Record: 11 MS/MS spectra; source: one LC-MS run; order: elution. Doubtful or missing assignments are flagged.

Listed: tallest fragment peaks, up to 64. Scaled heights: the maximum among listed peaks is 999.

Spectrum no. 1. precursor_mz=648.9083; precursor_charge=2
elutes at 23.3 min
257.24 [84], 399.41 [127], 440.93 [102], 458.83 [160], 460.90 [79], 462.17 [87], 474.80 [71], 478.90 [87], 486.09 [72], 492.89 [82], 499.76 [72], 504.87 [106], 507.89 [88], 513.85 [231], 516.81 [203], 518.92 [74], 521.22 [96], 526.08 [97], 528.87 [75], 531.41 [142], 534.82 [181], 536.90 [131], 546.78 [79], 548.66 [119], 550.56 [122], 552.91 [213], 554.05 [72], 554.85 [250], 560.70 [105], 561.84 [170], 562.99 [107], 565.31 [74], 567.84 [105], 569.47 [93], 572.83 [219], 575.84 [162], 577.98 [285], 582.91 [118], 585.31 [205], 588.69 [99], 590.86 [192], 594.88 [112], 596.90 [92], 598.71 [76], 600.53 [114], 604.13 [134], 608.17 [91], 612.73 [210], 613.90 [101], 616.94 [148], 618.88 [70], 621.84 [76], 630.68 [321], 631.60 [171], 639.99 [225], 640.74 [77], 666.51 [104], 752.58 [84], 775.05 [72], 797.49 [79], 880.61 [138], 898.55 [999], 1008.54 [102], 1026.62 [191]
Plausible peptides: unknown

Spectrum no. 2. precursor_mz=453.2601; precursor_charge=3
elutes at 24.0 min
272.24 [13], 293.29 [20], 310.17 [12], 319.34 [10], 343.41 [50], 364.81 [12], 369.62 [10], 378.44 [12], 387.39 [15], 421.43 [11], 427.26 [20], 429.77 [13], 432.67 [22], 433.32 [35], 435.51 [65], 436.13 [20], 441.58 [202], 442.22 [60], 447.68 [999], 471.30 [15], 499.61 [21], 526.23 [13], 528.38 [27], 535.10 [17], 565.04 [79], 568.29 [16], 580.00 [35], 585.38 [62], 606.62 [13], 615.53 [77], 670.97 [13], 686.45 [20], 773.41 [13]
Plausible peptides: no peptide assigned

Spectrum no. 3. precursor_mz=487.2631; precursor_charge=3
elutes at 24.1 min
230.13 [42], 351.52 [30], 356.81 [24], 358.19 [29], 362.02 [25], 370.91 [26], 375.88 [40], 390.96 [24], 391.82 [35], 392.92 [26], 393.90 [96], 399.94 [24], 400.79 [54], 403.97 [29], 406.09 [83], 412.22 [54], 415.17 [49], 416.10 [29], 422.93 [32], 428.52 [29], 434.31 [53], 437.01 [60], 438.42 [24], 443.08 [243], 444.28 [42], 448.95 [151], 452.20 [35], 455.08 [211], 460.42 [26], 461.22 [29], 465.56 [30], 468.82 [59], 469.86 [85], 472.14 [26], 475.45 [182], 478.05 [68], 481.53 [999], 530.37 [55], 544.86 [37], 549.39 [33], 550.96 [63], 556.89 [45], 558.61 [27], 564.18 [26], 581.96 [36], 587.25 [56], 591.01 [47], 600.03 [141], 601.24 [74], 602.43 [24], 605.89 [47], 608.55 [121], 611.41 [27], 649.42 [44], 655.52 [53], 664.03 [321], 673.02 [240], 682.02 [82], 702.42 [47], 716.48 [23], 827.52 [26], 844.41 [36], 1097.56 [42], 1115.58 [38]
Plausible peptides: no confident match

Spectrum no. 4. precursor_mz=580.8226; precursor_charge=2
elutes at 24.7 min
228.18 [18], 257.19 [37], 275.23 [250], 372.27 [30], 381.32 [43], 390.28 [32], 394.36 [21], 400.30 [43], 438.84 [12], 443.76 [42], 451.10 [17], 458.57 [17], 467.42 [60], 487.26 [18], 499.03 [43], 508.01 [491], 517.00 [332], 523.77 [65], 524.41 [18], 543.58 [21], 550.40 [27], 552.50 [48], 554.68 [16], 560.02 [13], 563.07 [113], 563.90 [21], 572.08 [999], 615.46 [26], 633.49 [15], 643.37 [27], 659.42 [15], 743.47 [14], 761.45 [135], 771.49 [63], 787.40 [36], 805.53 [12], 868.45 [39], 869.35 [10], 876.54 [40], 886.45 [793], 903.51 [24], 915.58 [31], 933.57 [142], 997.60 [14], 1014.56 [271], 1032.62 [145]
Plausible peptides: unassigned

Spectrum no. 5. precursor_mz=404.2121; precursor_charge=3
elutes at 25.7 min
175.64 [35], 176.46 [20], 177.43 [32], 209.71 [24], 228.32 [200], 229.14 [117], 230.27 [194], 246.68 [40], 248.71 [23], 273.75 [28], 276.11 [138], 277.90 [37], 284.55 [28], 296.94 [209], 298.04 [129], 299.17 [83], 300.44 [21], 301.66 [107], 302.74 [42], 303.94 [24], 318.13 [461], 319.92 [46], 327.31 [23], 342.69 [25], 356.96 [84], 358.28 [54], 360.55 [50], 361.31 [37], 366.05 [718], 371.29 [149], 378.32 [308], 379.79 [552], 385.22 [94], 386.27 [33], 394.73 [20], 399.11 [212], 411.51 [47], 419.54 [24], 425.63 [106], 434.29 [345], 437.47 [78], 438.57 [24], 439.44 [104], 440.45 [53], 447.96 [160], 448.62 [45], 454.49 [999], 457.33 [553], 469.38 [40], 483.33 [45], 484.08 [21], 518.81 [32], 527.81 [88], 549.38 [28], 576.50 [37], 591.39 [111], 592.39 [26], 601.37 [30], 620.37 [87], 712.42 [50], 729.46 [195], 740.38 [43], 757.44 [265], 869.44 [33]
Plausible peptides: no confident match

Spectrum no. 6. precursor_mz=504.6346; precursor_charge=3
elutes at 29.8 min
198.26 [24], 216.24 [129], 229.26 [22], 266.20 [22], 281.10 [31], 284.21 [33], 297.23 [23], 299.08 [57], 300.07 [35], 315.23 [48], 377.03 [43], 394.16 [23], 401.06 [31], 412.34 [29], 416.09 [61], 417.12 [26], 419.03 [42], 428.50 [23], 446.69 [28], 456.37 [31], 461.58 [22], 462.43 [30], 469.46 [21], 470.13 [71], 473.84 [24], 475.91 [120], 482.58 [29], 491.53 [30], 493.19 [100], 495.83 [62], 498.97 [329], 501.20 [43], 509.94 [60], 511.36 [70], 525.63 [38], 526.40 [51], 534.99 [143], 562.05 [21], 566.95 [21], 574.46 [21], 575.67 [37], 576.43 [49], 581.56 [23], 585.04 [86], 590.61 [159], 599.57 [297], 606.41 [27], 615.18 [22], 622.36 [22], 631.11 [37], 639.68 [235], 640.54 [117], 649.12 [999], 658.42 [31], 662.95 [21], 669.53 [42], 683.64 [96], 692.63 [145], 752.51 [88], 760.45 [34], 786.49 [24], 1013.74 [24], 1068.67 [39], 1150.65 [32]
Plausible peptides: no reliable match

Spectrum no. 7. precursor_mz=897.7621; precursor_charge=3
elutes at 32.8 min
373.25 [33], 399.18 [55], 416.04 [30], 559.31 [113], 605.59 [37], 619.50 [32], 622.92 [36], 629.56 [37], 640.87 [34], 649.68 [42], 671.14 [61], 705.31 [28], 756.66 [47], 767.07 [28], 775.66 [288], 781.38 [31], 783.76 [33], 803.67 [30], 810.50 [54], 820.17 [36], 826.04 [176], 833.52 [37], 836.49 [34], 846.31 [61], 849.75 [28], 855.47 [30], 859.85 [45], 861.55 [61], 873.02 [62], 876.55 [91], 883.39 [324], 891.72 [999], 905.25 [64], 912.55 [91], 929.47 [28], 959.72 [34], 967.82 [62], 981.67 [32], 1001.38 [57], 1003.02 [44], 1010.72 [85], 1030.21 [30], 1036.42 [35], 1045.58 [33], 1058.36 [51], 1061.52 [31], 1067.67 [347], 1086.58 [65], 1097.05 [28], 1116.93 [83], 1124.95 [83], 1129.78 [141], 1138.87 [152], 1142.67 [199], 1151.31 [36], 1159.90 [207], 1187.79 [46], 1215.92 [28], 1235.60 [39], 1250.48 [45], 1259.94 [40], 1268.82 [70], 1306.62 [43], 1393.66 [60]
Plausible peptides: none found

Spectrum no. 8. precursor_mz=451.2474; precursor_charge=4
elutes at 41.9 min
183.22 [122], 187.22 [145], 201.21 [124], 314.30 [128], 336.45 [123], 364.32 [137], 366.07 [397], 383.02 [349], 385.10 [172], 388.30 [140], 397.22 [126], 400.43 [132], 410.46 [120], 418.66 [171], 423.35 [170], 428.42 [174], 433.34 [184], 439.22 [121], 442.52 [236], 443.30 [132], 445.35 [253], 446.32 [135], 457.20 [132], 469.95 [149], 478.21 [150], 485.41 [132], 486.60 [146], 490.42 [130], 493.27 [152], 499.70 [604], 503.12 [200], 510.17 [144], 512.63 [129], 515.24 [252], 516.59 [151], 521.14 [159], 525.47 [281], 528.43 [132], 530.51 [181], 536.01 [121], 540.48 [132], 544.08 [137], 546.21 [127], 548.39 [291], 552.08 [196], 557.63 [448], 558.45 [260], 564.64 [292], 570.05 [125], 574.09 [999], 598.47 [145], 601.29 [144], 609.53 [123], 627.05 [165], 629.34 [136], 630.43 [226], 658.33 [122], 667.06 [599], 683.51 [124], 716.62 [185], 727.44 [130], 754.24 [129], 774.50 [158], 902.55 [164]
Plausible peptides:
* IQEVGEPFKEEKAVAK, probability 45%
* something unlisted, probability 55%
Matched peaks: 383.02 (y10+++), 388.30 (y4+), 525.47 (y9++), 574.09 (y10++), 667.06 (y12++), 716.62 (y13++), 774.50 (y7+), 902.55 (y8+)

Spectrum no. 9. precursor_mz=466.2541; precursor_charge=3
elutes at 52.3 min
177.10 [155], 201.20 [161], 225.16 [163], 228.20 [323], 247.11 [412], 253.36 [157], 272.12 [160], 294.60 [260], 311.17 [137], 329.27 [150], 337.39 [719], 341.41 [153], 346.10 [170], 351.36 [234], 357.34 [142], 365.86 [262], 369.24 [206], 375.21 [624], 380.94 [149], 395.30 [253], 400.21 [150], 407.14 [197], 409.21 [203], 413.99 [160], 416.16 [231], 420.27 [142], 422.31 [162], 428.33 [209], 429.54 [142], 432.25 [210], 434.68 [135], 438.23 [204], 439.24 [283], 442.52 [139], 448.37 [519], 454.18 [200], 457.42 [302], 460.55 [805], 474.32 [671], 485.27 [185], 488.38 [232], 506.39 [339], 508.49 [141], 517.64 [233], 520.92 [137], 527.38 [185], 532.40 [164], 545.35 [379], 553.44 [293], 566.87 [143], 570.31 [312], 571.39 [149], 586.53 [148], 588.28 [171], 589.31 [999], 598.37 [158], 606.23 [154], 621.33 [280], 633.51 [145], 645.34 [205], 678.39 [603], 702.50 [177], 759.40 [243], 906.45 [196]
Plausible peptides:
* QYAKDIGFVKLD, probability 99%
Calculated mass: 1395.7398 Da
Protein's organism: Pogona vitticeps
Matched peaks: 247.11 (y2+), 311.17 (y5++), 346.10 (b3-NH3+), 351.36 (b6-H2O++), 375.21 (y3+), 460.55 (precursor-H2O+++), 474.32 (y4+), 553.44 (y10++), 588.28 (b5-H2O+), 606.23 (b5+), 621.33 (y5+), 678.39 (y6+), 906.45 (y8+)

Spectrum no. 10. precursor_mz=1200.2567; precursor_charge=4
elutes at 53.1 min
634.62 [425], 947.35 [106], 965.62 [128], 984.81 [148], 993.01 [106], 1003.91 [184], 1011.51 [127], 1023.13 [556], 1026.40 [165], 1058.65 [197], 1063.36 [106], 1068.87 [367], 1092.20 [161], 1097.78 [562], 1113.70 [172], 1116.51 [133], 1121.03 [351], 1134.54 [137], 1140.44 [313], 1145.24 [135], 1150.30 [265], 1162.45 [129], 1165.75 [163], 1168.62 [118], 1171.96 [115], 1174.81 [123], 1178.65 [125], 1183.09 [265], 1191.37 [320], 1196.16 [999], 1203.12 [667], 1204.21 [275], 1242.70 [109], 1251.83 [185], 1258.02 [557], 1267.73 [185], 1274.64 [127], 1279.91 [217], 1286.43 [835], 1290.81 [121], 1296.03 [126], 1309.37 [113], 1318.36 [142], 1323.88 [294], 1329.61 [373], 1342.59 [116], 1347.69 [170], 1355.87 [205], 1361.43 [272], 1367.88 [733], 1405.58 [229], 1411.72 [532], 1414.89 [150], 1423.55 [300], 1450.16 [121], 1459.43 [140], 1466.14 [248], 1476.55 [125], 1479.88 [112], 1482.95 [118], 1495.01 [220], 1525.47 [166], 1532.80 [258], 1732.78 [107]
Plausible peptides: unassigned

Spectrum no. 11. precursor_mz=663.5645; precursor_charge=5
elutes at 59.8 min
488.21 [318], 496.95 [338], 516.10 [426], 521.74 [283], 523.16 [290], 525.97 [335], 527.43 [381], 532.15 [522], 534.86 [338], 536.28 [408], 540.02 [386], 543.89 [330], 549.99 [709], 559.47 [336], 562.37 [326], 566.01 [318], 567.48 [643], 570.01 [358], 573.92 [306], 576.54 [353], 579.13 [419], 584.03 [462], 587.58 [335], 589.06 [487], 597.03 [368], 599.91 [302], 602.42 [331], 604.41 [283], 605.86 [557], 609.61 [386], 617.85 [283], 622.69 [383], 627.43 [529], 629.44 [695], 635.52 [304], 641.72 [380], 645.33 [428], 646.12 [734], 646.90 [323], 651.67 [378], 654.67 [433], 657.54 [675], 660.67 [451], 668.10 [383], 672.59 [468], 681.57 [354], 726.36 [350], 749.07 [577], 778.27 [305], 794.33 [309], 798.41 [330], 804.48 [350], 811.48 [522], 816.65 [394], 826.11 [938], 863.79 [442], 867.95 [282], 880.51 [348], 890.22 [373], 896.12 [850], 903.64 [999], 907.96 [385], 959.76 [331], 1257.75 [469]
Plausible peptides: none found

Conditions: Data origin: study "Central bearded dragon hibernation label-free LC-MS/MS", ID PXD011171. The analysed material came from Pogona vitticeps. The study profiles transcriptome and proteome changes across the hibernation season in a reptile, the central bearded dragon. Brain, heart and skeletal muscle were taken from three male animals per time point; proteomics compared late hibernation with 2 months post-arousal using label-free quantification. Digestion of the proteins employed trypsin. The instrument used was Orbitrap Fusion Lumos. Fragment m/z values are accurate only to about 0.5.